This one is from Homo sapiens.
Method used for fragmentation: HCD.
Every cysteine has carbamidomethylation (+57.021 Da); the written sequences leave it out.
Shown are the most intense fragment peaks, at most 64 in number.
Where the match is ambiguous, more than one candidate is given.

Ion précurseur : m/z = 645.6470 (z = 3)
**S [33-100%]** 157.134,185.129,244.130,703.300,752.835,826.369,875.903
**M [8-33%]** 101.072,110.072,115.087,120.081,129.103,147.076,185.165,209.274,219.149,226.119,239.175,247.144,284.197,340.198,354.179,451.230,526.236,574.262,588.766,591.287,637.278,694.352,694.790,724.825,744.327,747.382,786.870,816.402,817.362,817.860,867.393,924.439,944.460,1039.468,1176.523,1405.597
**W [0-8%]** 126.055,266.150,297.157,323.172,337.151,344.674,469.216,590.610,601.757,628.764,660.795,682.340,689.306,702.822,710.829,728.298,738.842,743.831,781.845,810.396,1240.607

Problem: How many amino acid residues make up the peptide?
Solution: 19 residues in total.

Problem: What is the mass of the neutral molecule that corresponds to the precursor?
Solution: Neutral mass = 3 × (m/z − 1.00728) = 1933.919 Da.

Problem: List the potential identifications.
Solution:
1. ALVFVDNHDNQRGHGAGGA (confidence 99%)

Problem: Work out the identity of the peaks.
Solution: Imm-Q (101.07), Imm-H (110.07), Imm-F (120.08), y2+ (147.08), a2+ (157.13), b2+ (185.13), int(VF-CO) (219.15), int(VF) (247.14), b3+ (284.20), y6+ (469.22), y7+ (526.24), y12++ (588.77), y13-NH3++ (637.28), y8+ (682.34), y14-NH3++ (694.79), y14++ (703.30), y15-H2O++ (743.83), y15-NH3++ (744.33), y15++ (752.84), y9+ (810.40), y16-H2O++ (817.36), y16-NH3++ (817.86), y16++ (826.37), y17-NH3++ (867.39), y17++ (875.90), y10+ (924.44), y11+ (1039.47), y12+ (1176.52), y14+ (1405.60)

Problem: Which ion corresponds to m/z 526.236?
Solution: m/z 526.236 is assigned as y7+, that is, the last 7 residues (GHGAGGA), charge 1+.

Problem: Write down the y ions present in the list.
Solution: y2, y6, y7, y8, y9, y10, y11, y12, y14, y15, y16 and y17.

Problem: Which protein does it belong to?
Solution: Pancreatic alpha-amylase (AMY2A, P04746), residues 307 to 325 (shared; other genes: 4).